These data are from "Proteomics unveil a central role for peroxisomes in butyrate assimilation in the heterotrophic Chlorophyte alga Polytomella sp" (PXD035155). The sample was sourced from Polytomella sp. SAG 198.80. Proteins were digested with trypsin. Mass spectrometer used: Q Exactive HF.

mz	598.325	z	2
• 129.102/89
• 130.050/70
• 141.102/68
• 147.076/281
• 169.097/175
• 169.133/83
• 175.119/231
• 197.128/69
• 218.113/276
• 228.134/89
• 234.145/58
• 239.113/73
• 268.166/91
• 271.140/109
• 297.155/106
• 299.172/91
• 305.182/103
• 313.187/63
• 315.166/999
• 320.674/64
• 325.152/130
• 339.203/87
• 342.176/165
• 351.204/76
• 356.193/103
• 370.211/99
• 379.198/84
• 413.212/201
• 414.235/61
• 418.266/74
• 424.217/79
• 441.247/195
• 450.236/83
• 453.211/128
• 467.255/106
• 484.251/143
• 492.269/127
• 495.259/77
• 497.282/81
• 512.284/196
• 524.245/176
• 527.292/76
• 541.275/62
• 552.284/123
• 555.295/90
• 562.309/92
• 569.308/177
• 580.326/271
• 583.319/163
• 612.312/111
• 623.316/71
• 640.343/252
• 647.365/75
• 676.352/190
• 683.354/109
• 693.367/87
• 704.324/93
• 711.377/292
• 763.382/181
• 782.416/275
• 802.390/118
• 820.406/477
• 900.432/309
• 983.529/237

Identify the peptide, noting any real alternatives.
VQAAAQAAAVPAQ, 99%

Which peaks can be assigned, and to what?
y3 315.17; b8 711.38; y1 147.08; y2 218.11; b9 782.42; b7 640.34; b5 441.25; b6 569.31; internal-QAAA 342.18; b6-NH3 552.28; internal-QAA 271.14; y3-H2O 297.16; b4 370.21; internal-AVP 268.17; b3 299.17; b2 228.13; b8-H2O 693.37; internal-AAVP 339.20; b5-NH3 424.22; b7-NH3 623.32; y1-NH3 130.05; internal-AAAV 313.19; y4 414.24

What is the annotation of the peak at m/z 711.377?
m/z 711.377 is b8: the first 8 residues (VQAAAQAA), charge 1+.

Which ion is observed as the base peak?
Ion: y3. m/z: 315.166. Corresponds to the last 3 residues (PAQ), charge 1+.